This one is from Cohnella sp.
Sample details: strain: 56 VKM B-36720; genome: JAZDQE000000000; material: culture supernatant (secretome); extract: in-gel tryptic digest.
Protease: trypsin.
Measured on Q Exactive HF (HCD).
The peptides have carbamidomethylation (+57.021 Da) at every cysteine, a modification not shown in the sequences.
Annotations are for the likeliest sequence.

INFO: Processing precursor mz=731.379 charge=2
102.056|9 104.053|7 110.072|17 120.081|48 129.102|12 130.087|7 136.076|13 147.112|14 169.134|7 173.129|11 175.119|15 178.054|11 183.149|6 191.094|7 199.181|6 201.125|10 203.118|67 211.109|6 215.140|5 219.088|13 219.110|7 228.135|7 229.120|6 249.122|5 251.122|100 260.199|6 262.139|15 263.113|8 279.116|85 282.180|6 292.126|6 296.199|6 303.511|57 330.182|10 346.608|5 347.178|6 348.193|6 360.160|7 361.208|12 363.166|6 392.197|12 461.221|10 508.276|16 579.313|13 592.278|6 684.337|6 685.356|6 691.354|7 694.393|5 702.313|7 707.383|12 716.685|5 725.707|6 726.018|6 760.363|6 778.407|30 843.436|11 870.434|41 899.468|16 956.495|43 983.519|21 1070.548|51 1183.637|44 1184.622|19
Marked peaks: 147.112: y1 +K | 262.139: y2 +D | 361.208: y3 +V | 508.276: y4 +F | 579.313: y5 +A | 870.434: y7 +YQ | 983.519: y8 +L | 1070.548: y9 +S | 1183.637: y10 +L | 279.116: b2 +FM | 392.197: b3 +L | 129.102: y1-H2O | 130.087: y1-NH3 | 461.221: b4-H2O | 251.122: a2 | 173.129: internal-LS-CO | 201.125: internal-LS | 292.126: internal-YQ | 363.166: internal-YQA | 104.053: immonium M | 120.081: immonium F | 136.076: immonium Y
Call: FMLSLYQAFVDK (prob. 99%)
PTMs: none | Monoisotopic mass: 1460.7374 Da | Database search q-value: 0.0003 | Protein: Succinate--CoA ligase [ADP-forming] subunit beta (sucC, A0ABT6THP0) | Location: 180-191 | Observed mass: 1460.743 Da